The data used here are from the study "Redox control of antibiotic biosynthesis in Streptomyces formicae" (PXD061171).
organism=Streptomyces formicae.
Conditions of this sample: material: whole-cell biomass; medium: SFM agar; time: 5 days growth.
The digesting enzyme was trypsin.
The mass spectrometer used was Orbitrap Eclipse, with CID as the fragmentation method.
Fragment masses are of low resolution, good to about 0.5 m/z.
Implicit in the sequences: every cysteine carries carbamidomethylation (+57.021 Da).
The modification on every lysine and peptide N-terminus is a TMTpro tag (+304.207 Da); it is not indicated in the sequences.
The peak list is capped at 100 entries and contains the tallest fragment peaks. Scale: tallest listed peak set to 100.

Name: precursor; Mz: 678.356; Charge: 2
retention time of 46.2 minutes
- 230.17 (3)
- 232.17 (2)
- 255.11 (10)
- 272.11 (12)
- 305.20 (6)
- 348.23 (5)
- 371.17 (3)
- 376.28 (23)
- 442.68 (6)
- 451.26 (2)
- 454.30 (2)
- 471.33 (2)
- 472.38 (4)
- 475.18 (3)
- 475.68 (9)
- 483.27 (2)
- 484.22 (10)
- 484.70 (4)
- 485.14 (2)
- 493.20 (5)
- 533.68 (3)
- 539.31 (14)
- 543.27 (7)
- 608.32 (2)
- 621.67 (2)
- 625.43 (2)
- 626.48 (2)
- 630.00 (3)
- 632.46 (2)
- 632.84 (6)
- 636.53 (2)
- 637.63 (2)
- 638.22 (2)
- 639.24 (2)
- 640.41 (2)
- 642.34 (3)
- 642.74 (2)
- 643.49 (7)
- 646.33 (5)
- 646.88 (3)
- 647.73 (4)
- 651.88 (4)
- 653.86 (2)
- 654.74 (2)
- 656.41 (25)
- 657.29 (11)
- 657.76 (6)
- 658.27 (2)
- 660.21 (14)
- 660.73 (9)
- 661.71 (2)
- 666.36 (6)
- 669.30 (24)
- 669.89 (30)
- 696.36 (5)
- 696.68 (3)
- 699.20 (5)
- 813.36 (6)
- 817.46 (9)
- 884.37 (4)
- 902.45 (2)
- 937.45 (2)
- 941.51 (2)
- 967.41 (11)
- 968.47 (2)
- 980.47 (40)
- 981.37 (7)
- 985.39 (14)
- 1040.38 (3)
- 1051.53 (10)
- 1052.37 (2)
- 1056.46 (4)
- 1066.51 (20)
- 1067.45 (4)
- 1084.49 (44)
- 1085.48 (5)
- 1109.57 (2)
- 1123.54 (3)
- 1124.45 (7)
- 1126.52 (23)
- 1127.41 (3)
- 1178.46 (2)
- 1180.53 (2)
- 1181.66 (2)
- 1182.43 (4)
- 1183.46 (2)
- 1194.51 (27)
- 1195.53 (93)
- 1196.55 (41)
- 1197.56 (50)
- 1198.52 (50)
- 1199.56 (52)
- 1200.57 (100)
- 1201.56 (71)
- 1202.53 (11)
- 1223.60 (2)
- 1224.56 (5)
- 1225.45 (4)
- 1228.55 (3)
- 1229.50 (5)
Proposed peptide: AYCNATVPR (confident, 99%)
PTMs: only the fixed ones; Calculated monoisotopic mass: 1354.6988 Da; Observed mass: 1354.697 Da
Peak labels: y2+ (272.11) | y3+ (371.17) | y5+ (543.27) | y6+ (657.29) | y7+ (817.46) | y8+ (980.47) | b1+ (376.28) | b2+ (539.31) | b3+ (699.20) | b4+ (813.36) | b5+ (884.37) | b6+ (985.39) | b7+ (1084.49) | b8+ (1181.66) | y2-NH3+ (255.11) | y4-H2O+ (454.30) | b6-H2O+ (967.41) | b7-H2O+ (1066.51) | a1+ (348.23) | a7+ (1056.46) | p-H2O++ (669.30) | y8+ M+1 (981.37) | b7+ M+1 (1085.48)